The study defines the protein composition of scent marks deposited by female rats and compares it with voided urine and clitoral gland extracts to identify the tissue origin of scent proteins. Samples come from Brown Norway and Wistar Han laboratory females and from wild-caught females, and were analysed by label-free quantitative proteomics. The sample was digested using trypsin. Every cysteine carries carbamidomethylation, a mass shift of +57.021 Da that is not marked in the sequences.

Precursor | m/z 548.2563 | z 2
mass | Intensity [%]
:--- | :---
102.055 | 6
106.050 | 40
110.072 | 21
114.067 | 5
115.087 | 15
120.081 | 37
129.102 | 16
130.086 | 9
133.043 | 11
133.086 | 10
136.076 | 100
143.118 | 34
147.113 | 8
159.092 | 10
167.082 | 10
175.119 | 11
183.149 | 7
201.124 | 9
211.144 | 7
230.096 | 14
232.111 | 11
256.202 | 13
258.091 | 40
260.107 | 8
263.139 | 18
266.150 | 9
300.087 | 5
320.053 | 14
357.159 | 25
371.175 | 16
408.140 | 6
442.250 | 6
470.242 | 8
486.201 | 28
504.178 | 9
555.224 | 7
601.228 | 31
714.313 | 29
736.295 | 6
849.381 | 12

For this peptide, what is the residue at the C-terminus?
Serine (S).

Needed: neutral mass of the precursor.
Neutral mass = 2 × (m/z − 1.00728) = 1094.498 Da.

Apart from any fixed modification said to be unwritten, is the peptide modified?
Negative.

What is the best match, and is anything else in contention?
LPCVEDYLS
P(correct): 0.99

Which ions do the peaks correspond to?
{"y1": 106.050, "b2": 211.144, "b3": 371.175, "b4": 470.242, "b6": 714.313, "y2-H2O": 201.124, "a2": 183.149, "a4": 442.250, "int. PCV": 357.159, "int. EDY": 408.140, "int. PCVE": 486.201, "int. CVED": 504.178, "int. PCVED": 601.228, "Imm-E": 102.055, "Imm-C(cam)": 133.043, "Imm-Y": 136.076}

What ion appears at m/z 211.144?
The signal at m/z 211.144 corresponds to b2, namely the first 2 residues (LP), charge 1+.

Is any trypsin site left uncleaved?
No missed sites.